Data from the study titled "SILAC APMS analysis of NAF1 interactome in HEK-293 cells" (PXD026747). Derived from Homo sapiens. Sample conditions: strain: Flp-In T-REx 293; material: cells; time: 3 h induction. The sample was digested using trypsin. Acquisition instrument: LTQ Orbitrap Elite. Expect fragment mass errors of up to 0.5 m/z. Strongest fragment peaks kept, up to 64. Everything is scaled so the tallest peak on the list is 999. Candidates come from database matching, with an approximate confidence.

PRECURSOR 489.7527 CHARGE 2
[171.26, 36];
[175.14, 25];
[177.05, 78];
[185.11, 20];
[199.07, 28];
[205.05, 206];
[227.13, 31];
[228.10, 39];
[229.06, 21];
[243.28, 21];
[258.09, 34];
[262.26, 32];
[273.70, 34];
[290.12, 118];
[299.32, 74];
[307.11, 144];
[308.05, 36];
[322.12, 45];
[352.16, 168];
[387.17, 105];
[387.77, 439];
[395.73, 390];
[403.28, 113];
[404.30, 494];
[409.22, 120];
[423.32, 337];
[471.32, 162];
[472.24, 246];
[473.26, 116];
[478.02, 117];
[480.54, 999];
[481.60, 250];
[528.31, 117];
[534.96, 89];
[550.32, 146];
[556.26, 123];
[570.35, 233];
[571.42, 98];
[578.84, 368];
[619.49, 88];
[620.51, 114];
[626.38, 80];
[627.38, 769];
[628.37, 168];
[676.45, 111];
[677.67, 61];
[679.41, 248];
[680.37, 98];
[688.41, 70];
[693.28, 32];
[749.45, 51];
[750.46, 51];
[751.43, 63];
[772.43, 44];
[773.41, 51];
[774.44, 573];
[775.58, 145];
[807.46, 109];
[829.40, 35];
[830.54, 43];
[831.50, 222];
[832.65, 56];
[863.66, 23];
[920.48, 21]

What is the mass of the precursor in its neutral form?
977.491 Da, from (m/z − 1.00728) × 2.

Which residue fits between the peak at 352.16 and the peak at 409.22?
The spacing of 57.06 matches glycine (G), whose residue mass is 57.02.

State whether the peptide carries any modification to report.
Yes. Present: a SILAC label on K10.

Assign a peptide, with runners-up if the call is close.
FGFGFGGTGK[Label:2H(4)] (prob. 0.99)

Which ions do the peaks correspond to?
m/z 480.54: prec-H2O++
m/z 627.38: y7+
m/z 774.44: y8+
m/z 387.77: y8++
m/z 423.32: y5+
m/z 570.35: y6+
m/z 831.50: y9+
m/z 205.05: b2+
m/z 352.16: b3+
m/z 628.37: y7+ M+1
m/z 775.58: y8+ M+1
m/z 556.26: b5+
m/z 409.22: b4+
m/z 528.31: a5+
m/z 571.42: y6+ M+1
m/z 177.05: a2+
m/z 832.65: y9+ M+1

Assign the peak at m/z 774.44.
You are looking at y8+ at m/z 774.44, which corresponds to the last 8 residues (FGFGGTGK), charge 1+.

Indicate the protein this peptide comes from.
ATP-dependent RNA helicase DDX1 (DDX1, Q92499), residues 163 to 172.

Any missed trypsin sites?
None.